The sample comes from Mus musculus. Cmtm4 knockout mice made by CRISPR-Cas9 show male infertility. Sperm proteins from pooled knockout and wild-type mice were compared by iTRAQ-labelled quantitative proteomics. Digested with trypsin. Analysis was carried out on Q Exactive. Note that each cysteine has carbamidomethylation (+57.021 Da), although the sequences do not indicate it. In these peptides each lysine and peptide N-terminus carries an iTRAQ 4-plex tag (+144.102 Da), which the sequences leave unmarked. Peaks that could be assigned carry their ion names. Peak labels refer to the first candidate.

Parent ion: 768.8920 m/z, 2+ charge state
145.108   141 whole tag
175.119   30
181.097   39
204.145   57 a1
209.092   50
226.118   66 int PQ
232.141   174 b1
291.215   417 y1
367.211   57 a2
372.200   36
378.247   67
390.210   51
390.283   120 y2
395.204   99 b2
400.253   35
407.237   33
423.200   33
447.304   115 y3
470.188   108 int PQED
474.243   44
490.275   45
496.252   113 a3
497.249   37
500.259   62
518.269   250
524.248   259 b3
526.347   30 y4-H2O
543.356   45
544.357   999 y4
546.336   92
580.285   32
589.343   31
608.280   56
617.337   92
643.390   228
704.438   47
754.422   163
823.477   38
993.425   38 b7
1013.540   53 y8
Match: SYEPQEDPGVK
Estimated confidence: near certain
Also possible: none found
Precursor mass error: -1.1 ppm
Explained intensity: 64%
Protein's organism: Mus musculus